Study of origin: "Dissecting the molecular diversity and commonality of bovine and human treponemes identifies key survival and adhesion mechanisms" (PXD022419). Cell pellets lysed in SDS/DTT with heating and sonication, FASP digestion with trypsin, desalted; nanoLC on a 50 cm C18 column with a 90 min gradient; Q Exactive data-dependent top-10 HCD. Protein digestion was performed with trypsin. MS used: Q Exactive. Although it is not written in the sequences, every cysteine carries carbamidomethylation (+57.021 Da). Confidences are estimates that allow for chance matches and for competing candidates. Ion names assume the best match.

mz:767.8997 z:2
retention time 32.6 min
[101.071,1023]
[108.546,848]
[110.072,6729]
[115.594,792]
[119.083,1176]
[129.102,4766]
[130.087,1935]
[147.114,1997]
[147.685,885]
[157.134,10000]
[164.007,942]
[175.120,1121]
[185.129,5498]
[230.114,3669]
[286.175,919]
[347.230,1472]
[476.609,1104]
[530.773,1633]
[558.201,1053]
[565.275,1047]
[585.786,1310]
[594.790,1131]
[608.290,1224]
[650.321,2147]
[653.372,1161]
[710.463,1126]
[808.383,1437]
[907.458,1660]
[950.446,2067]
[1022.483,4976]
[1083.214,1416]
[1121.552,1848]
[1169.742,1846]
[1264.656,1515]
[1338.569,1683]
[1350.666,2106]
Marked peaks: 147.114 is y1, 347.230 is y3, 1022.483 is y9, 1121.552 is y10, 1350.666 is y12, 185.129 is b2, 286.175 is b3, 650.321 is b6, 950.446 is b9, 594.790 is b11++, 129.102 is y1-H2O, 130.087 is y1-NH3, 585.786 is b11-H2O++, 157.134 is a2, 230.114 is internal TQ, 101.071 is Imm-Q, 110.072 is Imm-H
Sequence: ALTQVDVSNHTSLK and a sodium ion in place of a proton (+21.982 Da), position not fixed by the fragments
Chance of being right: 90%
From protein: Small ribosomal subunit protein uS9 (rpsI, A0A0B7GPX1) | Location: 85-98 | Observed mass: 1533.785 Da